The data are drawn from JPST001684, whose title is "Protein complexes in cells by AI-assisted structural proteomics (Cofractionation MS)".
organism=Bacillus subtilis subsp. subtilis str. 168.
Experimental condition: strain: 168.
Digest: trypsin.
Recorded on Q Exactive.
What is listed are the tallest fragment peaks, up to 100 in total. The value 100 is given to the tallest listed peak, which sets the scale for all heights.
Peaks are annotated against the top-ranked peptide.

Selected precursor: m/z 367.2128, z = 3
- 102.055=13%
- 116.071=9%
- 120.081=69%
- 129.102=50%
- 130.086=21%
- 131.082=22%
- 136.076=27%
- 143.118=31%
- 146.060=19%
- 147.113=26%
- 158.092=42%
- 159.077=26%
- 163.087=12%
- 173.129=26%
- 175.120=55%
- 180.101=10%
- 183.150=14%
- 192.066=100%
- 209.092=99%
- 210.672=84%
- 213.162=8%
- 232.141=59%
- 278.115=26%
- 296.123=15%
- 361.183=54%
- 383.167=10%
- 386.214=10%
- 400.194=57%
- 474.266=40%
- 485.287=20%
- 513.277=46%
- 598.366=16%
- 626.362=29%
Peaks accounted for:
175.12 → y1
232.14 → y2
361.18 → y3
474.27 → y4
400.19 → b3
513.28 → b4
626.36 → b5
158.09 → y1-17
383.17 → b3-17
598.37 → a5
102.06 → imm E
Peptide matches:
#1 QRDLLIEGR (99%)
Mods: none
Molecular formula: C46H82N16O15
Share of listed intensity explained: 37%
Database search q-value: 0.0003
Organism: Bacillus subtilis
Observed mass: 1098.617 Da